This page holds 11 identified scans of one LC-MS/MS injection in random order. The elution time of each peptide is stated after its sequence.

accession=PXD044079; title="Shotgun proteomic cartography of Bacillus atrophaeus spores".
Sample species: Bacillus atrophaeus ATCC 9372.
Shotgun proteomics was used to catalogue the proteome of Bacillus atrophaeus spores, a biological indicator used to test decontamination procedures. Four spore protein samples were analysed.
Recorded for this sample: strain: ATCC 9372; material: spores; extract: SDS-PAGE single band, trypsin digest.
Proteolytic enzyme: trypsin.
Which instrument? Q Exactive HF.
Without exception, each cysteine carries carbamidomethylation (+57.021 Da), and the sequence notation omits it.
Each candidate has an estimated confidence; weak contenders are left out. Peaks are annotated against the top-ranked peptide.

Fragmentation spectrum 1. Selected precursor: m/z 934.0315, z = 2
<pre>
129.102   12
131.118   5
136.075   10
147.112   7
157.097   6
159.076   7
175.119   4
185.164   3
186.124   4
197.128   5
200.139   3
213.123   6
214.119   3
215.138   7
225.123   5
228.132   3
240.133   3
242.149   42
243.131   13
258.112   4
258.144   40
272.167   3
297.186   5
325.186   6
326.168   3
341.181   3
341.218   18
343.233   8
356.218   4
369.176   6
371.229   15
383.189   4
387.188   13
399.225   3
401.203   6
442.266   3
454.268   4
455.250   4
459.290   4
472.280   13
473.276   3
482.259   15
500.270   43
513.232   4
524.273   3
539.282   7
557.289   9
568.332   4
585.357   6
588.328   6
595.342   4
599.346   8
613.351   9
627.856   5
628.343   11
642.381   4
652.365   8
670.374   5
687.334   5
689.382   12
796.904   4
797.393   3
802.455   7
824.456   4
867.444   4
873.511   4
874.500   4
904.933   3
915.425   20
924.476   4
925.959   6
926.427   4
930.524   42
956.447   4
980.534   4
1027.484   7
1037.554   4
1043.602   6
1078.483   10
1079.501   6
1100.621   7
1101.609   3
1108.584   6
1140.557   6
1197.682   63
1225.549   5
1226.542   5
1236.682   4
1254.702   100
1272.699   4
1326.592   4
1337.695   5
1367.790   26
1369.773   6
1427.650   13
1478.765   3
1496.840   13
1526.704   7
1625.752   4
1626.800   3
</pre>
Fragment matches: 129.102 [y1-H2O] | 147.112 [y1] | 157.097 [internal GV] | 159.076 [b2] | 197.128 [internal LT-H2O] | 200.139 [y2-H2O] | 215.138 [internal LT] | 228.132 [internal GIG] | 240.133 [b3-H2O] | 242.149 [internal QL] | 258.144 [b3] | 325.186 [internal IGPG] | 343.233 [a4] | 356.218 [internal IEI] | 371.229 [b4] | 399.225 [internal GVIE] | 442.266 [y4-NH3] | 459.290 [y4] | 482.259 [b5-H2O] | 500.270 [b5] | 585.357 [a6] | 588.328 [y5] | 595.342 [b6-H2O] | 599.346 [y12 2+] | 613.351 [b6] | 627.856 [y13 2+] | 642.381 [a7] | 652.365 [b7-H2O] | 670.374 [b7] | 689.382 [y6] | 802.455 [y7] | 824.456 [b9] | 873.511 [y8] | 874.500 [y18-H2O 2+] | 930.524 [y9] | 1043.602 [y10] | 1100.621 [y11] | 1197.682 [y12] | 1236.682 [y13-H2O] | 1254.702 [y13] | 1367.790 [y14] | 1496.840 [y15]
Likeliest peptide: TGVIEIGPGIGALTEQLAK
P(correct): 99%
RT: 113.9 min

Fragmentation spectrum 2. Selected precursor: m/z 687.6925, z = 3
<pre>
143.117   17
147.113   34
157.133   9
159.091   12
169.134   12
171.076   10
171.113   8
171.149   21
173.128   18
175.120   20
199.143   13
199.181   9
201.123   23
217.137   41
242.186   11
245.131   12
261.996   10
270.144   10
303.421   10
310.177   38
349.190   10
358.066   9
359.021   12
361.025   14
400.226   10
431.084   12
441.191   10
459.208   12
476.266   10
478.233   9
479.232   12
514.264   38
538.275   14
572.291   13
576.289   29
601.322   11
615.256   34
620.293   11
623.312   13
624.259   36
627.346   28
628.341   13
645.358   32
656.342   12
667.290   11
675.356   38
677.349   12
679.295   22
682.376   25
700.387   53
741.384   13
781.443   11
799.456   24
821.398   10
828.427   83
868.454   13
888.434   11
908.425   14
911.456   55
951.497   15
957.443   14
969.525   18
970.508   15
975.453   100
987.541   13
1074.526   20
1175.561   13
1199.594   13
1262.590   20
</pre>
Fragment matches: 143.117 [internal LG-CO] | 147.113 [y1] | 171.113 [internal LG] | 171.149 [internal VV-CO] | 173.128 [internal TV-CO] | 199.143 [internal VV] | 201.123 [internal TV] | 242.186 [b2] | 310.177 [y2] | 400.226 [b7 2+] | 459.208 [internal EETV] | 479.232 [y8-H2O 2+] | 514.264 [y4] | 601.322 [b5] | 627.346 [y5] | 682.376 [b6-H2O] | 700.387 [b6] | 741.384 [y6] | 781.443 [b7-H2O] | 799.456 [b7] | 828.427 [y7] | 911.456 [y8-CH4SO] | 957.443 [y8-H2O] | 969.525 [b9-H2O] | 970.508 [b9-NH3] | 975.453 [y8] | 987.541 [b9] | 1074.526 [y9] | 1175.561 [y10] | 1262.590 [y11]
Likeliest peptide: LKEETVVSTVM(+15.99)SNLGFYK
P(correct): 99%
RT: 97.2 min

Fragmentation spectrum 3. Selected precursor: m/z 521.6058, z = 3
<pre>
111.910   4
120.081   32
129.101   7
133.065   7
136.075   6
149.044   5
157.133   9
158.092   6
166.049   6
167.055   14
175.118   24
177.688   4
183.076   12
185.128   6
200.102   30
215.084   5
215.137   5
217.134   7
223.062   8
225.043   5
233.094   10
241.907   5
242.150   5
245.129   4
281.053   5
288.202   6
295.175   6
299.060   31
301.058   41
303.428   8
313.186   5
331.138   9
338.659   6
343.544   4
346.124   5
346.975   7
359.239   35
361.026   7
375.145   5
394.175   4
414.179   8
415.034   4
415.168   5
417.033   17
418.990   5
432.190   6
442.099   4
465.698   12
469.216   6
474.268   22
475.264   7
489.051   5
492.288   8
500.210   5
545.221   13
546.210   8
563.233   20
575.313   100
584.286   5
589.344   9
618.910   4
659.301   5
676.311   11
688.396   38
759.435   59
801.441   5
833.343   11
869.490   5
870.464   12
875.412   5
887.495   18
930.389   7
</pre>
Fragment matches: 157.133 [internal AI-CO] | 158.092 [y1-NH3] | 175.118 [y1] | 183.076 [b2-NH3] | 185.128 [internal AI] | 200.102 [b2] | 215.084 [internal MT-H2O] | 215.137 [internal IT] | 217.134 [internal MI-CO] | 233.094 [internal MT] | 242.150 [internal IQ] | 245.129 [internal MI] | 288.202 [y2] | 313.186 [internal IQA] | 359.239 [y3] | 414.179 [b4-H2O] | 432.190 [b4] | 474.268 [y4] | 545.221 [b5-H2O] | 563.233 [b5] | 575.313 [y5] | 676.311 [b6] | 688.396 [y6] | 759.435 [y7] | 869.490 [y8-H2O] | 870.464 [y8-NH3] | 875.412 [b8] | 887.495 [y8]
Likeliest peptide: AQMTMIQAITDALR
P(correct): 99%
RT: 117.7 min

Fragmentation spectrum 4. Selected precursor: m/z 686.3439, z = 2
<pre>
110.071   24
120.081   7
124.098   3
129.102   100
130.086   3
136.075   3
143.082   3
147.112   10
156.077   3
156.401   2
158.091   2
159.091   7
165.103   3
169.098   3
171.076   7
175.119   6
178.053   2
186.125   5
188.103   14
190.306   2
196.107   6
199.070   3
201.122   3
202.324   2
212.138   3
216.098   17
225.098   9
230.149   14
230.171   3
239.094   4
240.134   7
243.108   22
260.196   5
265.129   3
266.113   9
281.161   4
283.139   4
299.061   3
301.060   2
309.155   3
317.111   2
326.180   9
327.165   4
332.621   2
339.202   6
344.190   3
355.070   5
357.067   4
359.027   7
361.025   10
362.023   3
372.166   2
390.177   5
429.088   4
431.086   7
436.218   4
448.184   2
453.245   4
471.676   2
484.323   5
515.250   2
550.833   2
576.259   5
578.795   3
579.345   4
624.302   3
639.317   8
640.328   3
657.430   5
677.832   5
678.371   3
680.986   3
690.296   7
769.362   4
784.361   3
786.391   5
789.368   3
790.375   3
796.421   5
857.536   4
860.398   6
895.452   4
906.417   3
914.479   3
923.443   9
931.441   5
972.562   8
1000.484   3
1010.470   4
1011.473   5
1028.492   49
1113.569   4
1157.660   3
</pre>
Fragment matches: 110.071 [immonium H] | 120.081 [immonium F] | 159.091 [immonium W] | 188.103 [a2] | 199.070 [b2-NH3] | 216.098 [b2] | 225.098 [y2-H2O] | 240.134 [internal PAA] | 243.108 [y2] | 326.180 [b3-H2O] | 327.165 [b3-NH3] | 339.202 [internal PAAV] | 344.190 [b3] | 372.166 [y3-H2O] | 390.177 [y3] | 453.245 [internal PAAVN] | 576.259 [y4] | 578.795 [y10 2+] | 677.832 [p-NH3 2+] | 690.296 [y5] | 789.368 [y6] | 790.375 [y6 isotope] | 796.421 [b8] | 860.398 [y7] | 931.441 [y8] | 1010.470 [y9-H2O] | 1011.473 [y9-NH3] | 1028.492 [y9]
Likeliest peptide: NTKPAAVNWFHS
P(correct): 99%
RT: 63.1 min

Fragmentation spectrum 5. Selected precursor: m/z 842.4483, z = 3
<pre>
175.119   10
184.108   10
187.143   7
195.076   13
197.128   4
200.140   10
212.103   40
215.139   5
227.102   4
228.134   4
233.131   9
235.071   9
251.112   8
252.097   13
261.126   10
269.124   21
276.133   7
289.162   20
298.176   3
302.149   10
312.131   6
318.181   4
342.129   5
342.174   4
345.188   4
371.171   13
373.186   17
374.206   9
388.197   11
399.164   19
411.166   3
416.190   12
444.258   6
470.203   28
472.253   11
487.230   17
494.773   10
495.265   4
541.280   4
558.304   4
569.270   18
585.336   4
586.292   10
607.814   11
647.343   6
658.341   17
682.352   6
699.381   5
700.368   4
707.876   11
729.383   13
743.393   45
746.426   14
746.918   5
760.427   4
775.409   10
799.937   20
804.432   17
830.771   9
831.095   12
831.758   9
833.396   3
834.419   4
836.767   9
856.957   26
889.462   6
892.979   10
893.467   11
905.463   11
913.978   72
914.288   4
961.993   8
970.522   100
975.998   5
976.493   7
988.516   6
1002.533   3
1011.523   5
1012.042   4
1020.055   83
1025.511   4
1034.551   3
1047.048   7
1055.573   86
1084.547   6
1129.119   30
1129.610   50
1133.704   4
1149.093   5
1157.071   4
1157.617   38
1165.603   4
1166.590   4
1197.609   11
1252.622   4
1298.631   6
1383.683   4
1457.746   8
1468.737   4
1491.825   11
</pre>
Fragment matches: 175.119 [y1] | 184.108 [a2] | 195.076 [b2-NH3] | 200.140 [internal LN-CO] | 212.103 [b2] | 227.102 [internal PE] | 228.134 [internal LN] | 251.112 [b3-H2O] | 252.097 [b3-NH3] | 269.124 [b3] | 276.133 [internal GFA] | 289.162 [y2] | 298.176 [internal VTP] | 302.149 [internal PGF] | 318.181 [internal FAV] | 342.174 [internal LNN] | 373.186 [internal PGFA] | 388.197 [a4] | 399.164 [b4-NH3] | 416.190 [b4] | 470.203 [b5-NH3] | 472.253 [internal PGFAV] | 487.230 [b5] | 494.773 [y8 2+] | 558.304 [a6] | 569.270 [b6-NH3] | 585.336 [internal PGFAVL] | 586.292 [b6] | 607.814 [y10 2+] | 658.341 [y11 2+] | 682.352 [b7-NH3] | 699.381 [b7] | 707.876 [y12 2+] | 743.393 [y13 2+] | 775.409 [y6] | 799.937 [y14 2+] | 804.432 [y22 3+] | 836.767 [p-NH3 3+] | 856.957 [y15 2+] | 905.463 [y16-NH3 2+] | 913.978 [y16 2+] | 970.522 [y17 2+] | 1020.055 [y18 2+] | 1055.573 [y19 2+] | 1157.617 [y21 2+] | 1197.609 [y10-NH3]
Likeliest peptide: NPGFAVLNNIAVTPEGRPLFENR
P(correct): 99%
RT: 109.6 min

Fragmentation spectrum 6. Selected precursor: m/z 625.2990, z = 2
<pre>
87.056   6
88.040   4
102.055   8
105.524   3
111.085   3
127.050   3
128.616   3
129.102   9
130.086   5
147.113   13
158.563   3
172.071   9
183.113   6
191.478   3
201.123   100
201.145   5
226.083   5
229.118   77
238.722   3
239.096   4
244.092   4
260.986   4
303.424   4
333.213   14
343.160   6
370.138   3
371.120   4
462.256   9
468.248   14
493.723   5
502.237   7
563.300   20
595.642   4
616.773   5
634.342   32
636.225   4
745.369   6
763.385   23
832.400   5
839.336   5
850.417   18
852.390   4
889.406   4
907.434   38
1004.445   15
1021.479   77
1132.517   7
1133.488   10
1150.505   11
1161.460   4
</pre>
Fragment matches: 87.056 [immonium N] | 102.055 [immonium E] | 129.102 [y1-H2O] | 130.086 [y1-NH3] | 147.113 [y1] | 172.071 [internal NG] | 201.123 [a2] | 226.083 [internal EN-H2O] | 229.118 [b2] | 244.092 [internal EN] | 333.213 [y3] | 343.160 [b3] | 462.256 [y4] | 502.237 [y10-H2O 2+] | 563.300 [y5] | 634.342 [y6] | 745.369 [y7-H2O] | 763.385 [y7] | 832.400 [y8-H2O] | 850.417 [y8] | 907.434 [y9] | 1004.445 [y10-NH3] | 1021.479 [y10] | 1132.517 [y11-H2O] | 1133.488 [y11-NH3]
Likeliest peptide: VENGSEATESVK
P(correct): 99%
RT: 23.4 min

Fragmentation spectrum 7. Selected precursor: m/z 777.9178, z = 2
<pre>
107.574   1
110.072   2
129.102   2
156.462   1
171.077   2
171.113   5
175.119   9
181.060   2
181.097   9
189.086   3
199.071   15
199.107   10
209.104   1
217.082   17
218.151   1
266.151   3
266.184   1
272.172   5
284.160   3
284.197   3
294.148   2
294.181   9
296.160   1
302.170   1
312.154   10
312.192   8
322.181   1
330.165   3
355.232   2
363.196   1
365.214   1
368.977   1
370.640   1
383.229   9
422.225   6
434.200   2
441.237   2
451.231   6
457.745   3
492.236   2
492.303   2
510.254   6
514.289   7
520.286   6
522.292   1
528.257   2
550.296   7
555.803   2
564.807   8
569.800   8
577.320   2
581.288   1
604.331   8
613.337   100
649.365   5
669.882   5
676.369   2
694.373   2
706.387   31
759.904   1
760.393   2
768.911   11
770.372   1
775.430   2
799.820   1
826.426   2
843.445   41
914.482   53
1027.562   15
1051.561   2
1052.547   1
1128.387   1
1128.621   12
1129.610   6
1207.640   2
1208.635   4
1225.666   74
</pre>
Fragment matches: 110.072 [immonium H] | 171.113 [internal PT-CO] | 175.119 [y1] | 181.097 [internal PT-H2O] | 189.086 [a2] | 199.071 [b2-H2O] | 199.107 [internal PT] | 209.104 [internal AH] | 217.082 [b2] | 294.181 [internal IPT-H2O] | 302.170 [a3] | 312.154 [b3-H2O] | 312.192 [internal IPT] | 330.165 [b3] | 383.229 [internal PTIA] | 422.225 [y7 2+] | 434.200 [y3-NH3] | 451.231 [y3] | 457.745 [y8 2+] | 510.254 [b5-H2O] | 514.289 [y9 2+] | 520.286 [internal PTIAH] | 550.296 [y4] | 555.803 [y10-H2O 2+] | 564.807 [y10 2+] | 604.331 [y11-H2O 2+] | 613.337 [y11 2+] | 649.365 [y5] | 669.882 [y12 2+] | 694.373 [b7-H2O] | 706.387 [y6] | 768.911 [p-H2O 2+] | 826.426 [y7-NH3] | 843.445 [y7] | 914.482 [y8] | 1027.562 [y9] | 1128.621 [y10] | 1207.640 [y11-H2O] | 1208.635 [y11-NH3] | 1225.666 [y11]
Likeliest peptide: ESIPTIAHGVVFER
P(correct): 99%
RT: 82.6 min

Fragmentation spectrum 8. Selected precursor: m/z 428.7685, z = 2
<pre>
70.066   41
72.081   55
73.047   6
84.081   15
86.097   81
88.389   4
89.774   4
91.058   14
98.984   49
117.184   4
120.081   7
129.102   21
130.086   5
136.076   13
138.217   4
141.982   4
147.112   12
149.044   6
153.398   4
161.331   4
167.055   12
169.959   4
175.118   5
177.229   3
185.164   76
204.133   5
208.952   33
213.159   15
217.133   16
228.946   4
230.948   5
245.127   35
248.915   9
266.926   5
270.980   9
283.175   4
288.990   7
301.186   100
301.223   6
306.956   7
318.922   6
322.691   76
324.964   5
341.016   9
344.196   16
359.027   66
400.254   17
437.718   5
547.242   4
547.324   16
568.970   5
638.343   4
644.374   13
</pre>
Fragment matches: 70.066 [immonium P] | 72.081 [immonium V] | 84.081 [immonium K-NH3] | 86.097 [immonium L/I] | 120.081 [immonium F] | 129.102 [y1-H2O] | 130.086 [y1-NH3] | 147.112 [y1] | 185.164 [a2] | 204.133 [y2] | 213.159 [b2] | 217.133 [internal PF-CO] | 245.127 [internal PF] | 283.175 [y3-H2O] | 301.186 [y3] | 322.691 [y6 2+] | 344.196 [internal PFV] | 400.254 [y4] | 547.324 [y5] | 644.374 [y6]
Likeliest peptide: VLPFVPGK
P(correct): 99%
RT: 78.4 min

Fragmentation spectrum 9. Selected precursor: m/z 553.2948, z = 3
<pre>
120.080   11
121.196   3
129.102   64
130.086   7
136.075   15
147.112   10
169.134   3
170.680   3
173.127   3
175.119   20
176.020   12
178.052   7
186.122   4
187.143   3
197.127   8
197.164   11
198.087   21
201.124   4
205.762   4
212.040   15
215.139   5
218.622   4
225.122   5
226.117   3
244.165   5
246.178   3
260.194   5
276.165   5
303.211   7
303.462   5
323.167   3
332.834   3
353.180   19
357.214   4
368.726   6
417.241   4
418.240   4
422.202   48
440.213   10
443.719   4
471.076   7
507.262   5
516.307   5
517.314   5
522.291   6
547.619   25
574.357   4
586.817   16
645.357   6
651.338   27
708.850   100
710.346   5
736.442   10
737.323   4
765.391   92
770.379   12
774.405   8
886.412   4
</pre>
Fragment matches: 175.119 [y1] | 357.214 [b3] | 417.241 [y3] | 507.262 [b8 2+] | 516.307 [y4] | 522.291 [y8 2+] | 547.619 [p-NH3 3+] | 586.817 [y9 2+] | 645.357 [y5] | 651.338 [y10 2+] | 708.850 [y11 2+] | 765.391 [y12 2+] | 774.405 [y6]
Likeliest peptide: KIDEERLEEVIER
P(correct): 99%
RT: 69.8 min

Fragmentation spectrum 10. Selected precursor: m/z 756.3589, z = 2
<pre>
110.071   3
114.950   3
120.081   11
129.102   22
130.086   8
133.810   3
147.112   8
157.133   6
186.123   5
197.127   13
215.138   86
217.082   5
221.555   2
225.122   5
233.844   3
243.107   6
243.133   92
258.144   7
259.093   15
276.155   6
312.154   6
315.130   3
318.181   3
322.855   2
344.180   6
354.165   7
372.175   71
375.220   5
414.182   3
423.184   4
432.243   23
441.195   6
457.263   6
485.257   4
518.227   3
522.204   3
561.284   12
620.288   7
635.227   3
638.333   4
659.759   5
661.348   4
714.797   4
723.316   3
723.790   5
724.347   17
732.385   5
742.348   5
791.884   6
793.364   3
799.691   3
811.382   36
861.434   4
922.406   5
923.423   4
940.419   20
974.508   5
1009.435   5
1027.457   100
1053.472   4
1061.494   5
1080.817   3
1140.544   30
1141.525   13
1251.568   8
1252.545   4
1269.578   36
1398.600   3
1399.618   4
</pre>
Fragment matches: 129.102 [y1-H2O] | 130.086 [y1-NH3] | 147.112 [y1] | 215.138 [a2] | 217.082 [internal SE] | 225.122 [b2-H2O] | 243.133 [b2] | 258.144 [y2-H2O] | 259.093 [internal EE] | 276.155 [y2] | 344.180 [a3] | 354.165 [b3-H2O] | 372.175 [b3] | 375.220 [y3] | 432.243 [y4] | 457.263 [a4] | 485.257 [b4] | 561.284 [y5] | 724.347 [y6] | 793.364 [y7-H2O] | 811.382 [y7] | 922.406 [y8-H2O] | 940.419 [y8] | 1009.435 [y9-H2O] | 1027.457 [y9] | 1140.544 [y10] | 1251.568 [y11-H2O] | 1252.545 [y11-NH3] | 1269.578 [y11] | 1398.600 [y12]
Likeliest peptide: LEEISESYEGVEK
P(correct): 99%
RT: 65.9 min

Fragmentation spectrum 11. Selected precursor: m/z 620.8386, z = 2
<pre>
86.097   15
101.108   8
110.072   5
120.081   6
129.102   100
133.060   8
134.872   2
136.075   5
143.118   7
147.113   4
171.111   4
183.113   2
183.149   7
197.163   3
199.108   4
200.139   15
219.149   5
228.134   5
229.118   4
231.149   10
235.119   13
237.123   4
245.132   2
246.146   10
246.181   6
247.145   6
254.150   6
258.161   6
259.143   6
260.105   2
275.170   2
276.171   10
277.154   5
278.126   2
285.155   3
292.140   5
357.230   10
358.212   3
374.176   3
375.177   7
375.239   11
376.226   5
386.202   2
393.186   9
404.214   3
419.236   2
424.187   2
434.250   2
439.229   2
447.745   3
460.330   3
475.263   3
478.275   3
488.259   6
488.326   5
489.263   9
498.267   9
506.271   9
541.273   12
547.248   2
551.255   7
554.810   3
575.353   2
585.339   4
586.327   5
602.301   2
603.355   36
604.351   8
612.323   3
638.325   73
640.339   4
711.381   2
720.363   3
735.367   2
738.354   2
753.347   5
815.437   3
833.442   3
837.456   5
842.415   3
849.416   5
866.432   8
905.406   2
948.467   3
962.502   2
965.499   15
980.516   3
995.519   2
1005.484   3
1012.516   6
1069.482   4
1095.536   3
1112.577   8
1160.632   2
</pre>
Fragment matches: 86.097 [immonium L/I] | 101.108 [a1] | 110.072 [immonium H] | 120.081 [immonium F] | 133.060 [y1] | 219.149 [internal FV-CO] | 229.118 [y2-NH3] | 235.119 [internal PH] | 246.146 [y2] | 247.145 [internal FV] | 258.161 [b2-H2O] | 259.143 [b2-NH3] | 276.171 [b2] | 292.140 [internal PHG] | 357.230 [b3-H2O] | 358.212 [b3-NH3] | 375.239 [b3] | 386.202 [y4-H2O] | 393.186 [internal PHGT] | 404.214 [y4] | 419.236 [b7 2+] | 439.229 [b8-NH3 2+] | 447.745 [b8 2+] | 460.330 [a4] | 488.326 [b4] | 489.263 [b9-H2O 2+] | 498.267 [b9 2+] | 506.271 [internal PHGTL] | 541.273 [y5] | 554.810 [b10 2+] | 575.353 [a5] | 585.339 [b5-H2O] | 586.327 [b5-NH3] | 603.355 [b5] | 612.323 [p-NH3 2+] | 638.325 [y6] | 753.347 [y7] | 837.456 [b7] | 849.416 [y8-NH3] | 866.432 [y8] | 948.467 [y9-NH3] | 965.499 [y9] | 995.519 [b9] | 1095.536 [y10-NH3] | 1112.577 [y10]
Likeliest peptide: KFVIDPHGTLN
P(correct): 99%
Looks chimeric with: NIGIMAHIDAGK (2+, m/z 620.33): 147.113 [y1] | 228.134 [b2] | 275.170 [y3] | 285.155 [b3] | 640.339 [y6] | 711.381 [y7] | 842.415 [y8]
RT: 63.5 min